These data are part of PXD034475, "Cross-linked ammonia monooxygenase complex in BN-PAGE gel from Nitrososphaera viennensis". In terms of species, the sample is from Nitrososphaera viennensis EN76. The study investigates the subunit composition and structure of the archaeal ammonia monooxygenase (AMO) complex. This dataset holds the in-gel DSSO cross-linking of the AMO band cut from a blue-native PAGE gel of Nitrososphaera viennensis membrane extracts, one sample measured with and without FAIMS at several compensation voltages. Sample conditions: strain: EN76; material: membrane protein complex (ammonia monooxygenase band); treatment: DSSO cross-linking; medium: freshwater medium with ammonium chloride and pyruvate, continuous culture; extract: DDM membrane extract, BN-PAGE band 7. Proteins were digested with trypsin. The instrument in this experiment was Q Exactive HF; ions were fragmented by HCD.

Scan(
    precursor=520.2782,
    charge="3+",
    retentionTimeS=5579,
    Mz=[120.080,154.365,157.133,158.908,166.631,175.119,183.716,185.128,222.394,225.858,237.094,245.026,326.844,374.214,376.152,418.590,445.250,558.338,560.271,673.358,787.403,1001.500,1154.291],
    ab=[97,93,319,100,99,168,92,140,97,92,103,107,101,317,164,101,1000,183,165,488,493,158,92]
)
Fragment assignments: y1+ +R (175.119), y3+ +AQ (374.214), y4+ +A (445.250), y5+ +L (558.338), y7+ +ND (787.403), b2+ +AL (185.128), b5+ +VEM[+15.9949] (560.271), b6+ +I (673.358), b9+ +VND (1001.500), a2+ (157.133), internal VEM[+15.9949] (376.152)
Potential peptides:
1. ALVEM[+15.9949]IVNDLAAQR | firm
PTMs: oxidation on M5
Share of listed intensity explained: 75%
Cleavages seen: 8 of 13
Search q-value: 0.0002